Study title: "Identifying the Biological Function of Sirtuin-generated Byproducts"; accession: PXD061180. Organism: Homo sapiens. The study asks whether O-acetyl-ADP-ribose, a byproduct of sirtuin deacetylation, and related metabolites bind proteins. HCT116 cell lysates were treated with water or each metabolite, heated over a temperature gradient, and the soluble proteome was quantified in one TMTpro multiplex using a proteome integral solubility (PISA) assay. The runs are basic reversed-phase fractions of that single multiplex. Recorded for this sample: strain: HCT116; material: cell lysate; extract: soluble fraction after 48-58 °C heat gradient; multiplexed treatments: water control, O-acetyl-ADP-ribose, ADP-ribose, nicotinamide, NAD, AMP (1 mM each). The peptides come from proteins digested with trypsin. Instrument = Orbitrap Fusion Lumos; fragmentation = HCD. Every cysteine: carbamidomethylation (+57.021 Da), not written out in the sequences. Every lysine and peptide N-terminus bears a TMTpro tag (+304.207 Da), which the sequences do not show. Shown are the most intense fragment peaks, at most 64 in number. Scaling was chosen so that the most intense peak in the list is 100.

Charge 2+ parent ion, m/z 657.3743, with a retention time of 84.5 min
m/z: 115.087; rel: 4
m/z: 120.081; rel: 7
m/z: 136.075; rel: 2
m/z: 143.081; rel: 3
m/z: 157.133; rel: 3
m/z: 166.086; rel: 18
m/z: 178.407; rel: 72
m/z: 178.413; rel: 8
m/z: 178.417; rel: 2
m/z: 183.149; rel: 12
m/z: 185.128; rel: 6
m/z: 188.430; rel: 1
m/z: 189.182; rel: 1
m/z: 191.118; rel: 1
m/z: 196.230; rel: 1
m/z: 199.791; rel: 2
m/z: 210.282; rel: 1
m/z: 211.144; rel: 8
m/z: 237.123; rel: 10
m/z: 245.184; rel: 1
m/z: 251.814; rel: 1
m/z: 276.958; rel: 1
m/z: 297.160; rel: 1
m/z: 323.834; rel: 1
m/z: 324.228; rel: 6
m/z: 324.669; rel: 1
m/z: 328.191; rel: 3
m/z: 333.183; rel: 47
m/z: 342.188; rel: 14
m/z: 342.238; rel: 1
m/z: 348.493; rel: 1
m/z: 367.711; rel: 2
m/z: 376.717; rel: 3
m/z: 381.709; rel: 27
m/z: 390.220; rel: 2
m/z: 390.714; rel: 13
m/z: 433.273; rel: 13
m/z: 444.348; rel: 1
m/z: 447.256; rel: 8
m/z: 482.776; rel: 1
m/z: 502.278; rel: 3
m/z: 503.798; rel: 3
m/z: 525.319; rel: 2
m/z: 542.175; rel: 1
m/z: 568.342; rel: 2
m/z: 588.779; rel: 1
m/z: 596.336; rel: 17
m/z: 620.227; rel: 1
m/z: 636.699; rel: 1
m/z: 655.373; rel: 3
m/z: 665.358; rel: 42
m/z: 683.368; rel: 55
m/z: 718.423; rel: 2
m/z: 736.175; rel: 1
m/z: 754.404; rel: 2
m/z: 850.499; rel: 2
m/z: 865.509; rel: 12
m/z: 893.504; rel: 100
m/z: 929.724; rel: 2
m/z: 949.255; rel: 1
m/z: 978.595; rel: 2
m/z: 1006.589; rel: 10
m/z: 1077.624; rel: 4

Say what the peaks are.
166.086 y_1, 237.123 y_2, 433.273 b_1, 596.336 b_2, 683.368 b_3, 893.504 b_5, 1006.589 b_6, 1077.624 b_7, 665.358 b_3-H2O, 568.342 a_2, 655.373 a_3, 865.509 a_5, 978.595 a_6, 115.087 internal-AA-CO, 143.081 internal-AA, 157.133 internal-LA-CO, 183.149 internal-PL-CO, 185.128 internal-LA, 211.144 internal-PL, 324.228 internal-PLL, 120.081 imm. F, 136.075 imm. Y

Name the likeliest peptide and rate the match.
QYSPLLAAF
Confidence in the match: 0.99
Alternative assignments: n/a

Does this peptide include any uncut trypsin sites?
It has none.

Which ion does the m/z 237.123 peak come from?
m/z 237.123 is due to y_2, that is, the last 2 residues (AF), charge 1+.

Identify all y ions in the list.
y1 and y2.